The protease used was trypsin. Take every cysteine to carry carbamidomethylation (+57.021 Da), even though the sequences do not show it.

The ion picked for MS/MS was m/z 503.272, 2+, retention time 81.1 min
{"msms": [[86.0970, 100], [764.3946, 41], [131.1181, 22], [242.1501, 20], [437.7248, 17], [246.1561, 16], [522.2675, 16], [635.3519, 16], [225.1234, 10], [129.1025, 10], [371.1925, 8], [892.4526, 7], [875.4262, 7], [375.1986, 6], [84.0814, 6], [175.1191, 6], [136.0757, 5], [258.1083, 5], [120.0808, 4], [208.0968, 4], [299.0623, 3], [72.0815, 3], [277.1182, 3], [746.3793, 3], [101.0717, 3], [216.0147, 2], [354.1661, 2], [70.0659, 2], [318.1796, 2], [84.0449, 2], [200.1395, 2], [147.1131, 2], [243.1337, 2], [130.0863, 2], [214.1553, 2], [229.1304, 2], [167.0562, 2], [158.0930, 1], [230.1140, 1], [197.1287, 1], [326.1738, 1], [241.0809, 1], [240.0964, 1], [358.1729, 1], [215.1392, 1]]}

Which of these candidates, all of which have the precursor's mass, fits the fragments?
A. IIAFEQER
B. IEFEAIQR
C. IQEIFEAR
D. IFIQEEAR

C, that is, IQEIFEAR. A count of matched b and y ions gives 2 for A, 3 for B, 10 for C and 4 for D.

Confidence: confident
Fragment assignments: 84.0449 immonium E-H2O, 86.0970 immonium L/I, 101.0717 immonium Q, 120.0808 immonium F, 158.0930 y1-NH3, 175.1191 y1, 214.1553 a2, 215.1392 internal-EI-CO, 225.1234 b2-NH3, 229.1304 y2-NH3, 230.1140 internal-QE-CO, 240.0964 internal-QE-H2O, 242.1501 b2, 243.1337 internal-EI, 246.1561 y2, 258.1083 internal-QE, 277.1182 internal-FE, 318.1796 y5^2, 354.1661 b3-NH3, 358.1729 y3-NH3, 371.1925 b3, 375.1986 y3, 437.7248 y7-H2O^2, 522.2675 y4, 635.3519 y5, 746.3793 y6-H2O, 764.3946 y6, 875.4262 y7-NH3, 892.4526 y7